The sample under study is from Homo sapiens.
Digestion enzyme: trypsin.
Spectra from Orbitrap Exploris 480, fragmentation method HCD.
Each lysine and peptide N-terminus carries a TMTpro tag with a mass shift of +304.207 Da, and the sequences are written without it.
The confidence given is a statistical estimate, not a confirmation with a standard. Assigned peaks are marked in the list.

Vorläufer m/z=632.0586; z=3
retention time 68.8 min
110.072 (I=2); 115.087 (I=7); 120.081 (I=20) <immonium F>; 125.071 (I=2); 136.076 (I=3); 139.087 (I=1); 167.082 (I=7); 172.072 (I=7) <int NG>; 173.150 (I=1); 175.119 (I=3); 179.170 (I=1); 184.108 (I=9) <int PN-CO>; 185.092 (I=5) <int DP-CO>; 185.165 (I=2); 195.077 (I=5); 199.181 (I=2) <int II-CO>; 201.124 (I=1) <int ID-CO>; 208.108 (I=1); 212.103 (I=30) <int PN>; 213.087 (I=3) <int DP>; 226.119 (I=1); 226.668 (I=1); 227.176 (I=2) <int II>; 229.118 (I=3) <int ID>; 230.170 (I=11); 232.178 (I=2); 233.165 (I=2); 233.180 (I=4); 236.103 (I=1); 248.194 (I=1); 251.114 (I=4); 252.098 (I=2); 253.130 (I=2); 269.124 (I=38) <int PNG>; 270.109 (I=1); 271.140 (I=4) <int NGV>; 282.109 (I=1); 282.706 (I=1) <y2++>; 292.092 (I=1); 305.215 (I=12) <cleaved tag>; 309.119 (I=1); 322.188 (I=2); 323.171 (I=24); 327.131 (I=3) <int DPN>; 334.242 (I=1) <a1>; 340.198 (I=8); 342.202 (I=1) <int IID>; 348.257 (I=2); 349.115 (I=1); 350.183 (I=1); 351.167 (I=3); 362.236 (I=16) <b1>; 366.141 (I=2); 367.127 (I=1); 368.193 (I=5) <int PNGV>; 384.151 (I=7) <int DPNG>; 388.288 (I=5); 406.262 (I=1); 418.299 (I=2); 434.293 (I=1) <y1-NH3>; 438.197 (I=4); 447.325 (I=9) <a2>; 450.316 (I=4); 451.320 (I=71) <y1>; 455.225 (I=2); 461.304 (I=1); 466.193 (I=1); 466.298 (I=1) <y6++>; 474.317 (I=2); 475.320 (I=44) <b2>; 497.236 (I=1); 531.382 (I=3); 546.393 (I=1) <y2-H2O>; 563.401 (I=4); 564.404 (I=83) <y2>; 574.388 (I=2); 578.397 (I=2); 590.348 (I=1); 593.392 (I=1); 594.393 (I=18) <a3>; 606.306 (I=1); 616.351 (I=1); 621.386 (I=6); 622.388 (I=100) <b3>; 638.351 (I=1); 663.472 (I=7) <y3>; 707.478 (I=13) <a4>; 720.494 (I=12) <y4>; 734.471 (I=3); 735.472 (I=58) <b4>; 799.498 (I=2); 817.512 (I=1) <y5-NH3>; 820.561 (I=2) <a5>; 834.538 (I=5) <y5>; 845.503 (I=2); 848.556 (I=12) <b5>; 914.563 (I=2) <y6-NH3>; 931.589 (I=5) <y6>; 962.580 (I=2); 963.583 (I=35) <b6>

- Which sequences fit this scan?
  GLFIIDPNGVIK
Reliability: 99%
Alternatives: none close

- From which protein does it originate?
  Thioredoxin-dependent peroxide reductase, mitochondrial (PRDX3, P30048), residues 185 to 196.